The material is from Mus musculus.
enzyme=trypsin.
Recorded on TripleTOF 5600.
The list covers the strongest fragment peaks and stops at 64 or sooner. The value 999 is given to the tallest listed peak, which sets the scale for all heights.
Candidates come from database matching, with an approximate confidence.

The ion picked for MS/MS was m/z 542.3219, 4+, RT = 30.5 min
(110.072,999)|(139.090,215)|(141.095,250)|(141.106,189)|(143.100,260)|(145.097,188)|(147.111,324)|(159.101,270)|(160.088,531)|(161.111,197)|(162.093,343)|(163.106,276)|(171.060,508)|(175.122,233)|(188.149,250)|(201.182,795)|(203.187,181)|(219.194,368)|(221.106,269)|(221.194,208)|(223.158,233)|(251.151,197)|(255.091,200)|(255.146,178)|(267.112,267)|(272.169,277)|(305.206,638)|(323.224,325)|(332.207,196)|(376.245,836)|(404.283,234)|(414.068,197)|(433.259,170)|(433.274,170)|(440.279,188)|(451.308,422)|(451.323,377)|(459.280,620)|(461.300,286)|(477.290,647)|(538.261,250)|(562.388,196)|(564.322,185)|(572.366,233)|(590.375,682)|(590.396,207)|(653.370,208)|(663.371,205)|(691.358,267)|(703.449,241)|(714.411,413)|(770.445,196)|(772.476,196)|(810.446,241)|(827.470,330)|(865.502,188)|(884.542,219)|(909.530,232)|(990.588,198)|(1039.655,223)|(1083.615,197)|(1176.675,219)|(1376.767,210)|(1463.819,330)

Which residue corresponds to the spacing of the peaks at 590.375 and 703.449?
That is a gap of 113.074, so it matches leucine or isoleucine (L/I) (residue mass 113.084).

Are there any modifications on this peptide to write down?
Yes. To be listed: an iTRAQ 8-plex tag on the N-terminus.

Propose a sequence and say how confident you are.
[iTRAQ8plex]-ATLLSAEHIVIATGGRPR
ID confidence: confident

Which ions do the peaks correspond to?
110.072 [immonium H] | 175.122 [y1] | 251.151 [internal HI] | 255.146 [y2-NH3] | 272.169 [y2] | 376.245 [b1] | 459.280 [b2-H2O] | 477.290 [b2] | 562.388 [a3] | 564.322 [b8++] | 572.366 [b3-H2O] | 590.375 [b3] | 653.370 [y12++] | 703.449 [b4] | 714.411 [y7] | 772.476 [b5-H2O] | 810.446 [y8-NH3] | 827.470 [y8] | 909.530 [y9-NH3] | 990.588 [b7] | 1039.655 [y10] | 1176.675 [y11] | 1376.767 [y13] | 1463.819 [y14]

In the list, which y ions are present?
y1, y2, y7, y8, y10, y11, y12, y13 and y14.

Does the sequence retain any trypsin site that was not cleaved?
No site was missed.

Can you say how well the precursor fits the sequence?
With a calculated m/z of 542.3220, the error comes to -0.1 ppm.